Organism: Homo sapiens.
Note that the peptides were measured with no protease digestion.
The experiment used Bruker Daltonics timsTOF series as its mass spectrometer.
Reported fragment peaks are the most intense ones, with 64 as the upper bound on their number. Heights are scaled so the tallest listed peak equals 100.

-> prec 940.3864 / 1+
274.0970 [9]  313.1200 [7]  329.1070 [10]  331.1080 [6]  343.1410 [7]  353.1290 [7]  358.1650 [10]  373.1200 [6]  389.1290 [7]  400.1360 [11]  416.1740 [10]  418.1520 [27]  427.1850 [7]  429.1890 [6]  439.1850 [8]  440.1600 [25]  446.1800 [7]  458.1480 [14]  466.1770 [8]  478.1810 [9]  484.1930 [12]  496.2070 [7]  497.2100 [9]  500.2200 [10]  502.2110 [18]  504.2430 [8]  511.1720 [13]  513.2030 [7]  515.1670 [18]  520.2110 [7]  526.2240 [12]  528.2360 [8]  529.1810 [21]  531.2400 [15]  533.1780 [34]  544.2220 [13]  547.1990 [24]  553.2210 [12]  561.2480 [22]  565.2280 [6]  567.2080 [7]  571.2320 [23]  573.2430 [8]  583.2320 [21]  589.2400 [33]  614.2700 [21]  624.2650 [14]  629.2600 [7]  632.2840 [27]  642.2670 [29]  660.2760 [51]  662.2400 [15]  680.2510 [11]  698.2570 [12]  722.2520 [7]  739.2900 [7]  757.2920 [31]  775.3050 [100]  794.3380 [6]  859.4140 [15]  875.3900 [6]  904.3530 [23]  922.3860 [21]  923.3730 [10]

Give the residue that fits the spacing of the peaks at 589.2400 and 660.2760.
The gap equals 71.0360 and corresponds to alanine (A), which has a residue mass of 71.0371.

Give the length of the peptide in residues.
The peptide has 9 residues.

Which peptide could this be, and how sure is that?
LEDSGSADF
Confidence in the match: 99%
Runners-up: none in contention

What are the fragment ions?
274.0970 -> int SAD, 358.1650 -> b3, 389.1290 -> int EDSG, 427.1850 -> b4-18, 439.1850 -> y4, 478.1810 -> y5-18, 484.1930 -> b5-18, 496.2070 -> y5, 502.2110 -> b5, 561.2480 -> a6, 565.2280 -> y6-18, 571.2320 -> b6-18, 583.2320 -> y6, 589.2400 -> b6, 632.2840 -> a7, 642.2670 -> b7-18, 660.2760 -> b7, 680.2510 -> y7-18, 698.2570 -> y7, 757.2920 -> b8-18, 775.3050 -> b8, 922.3860 -> p-18, 923.3730 -> p-17

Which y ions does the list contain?
y4, y5, y6 and y7.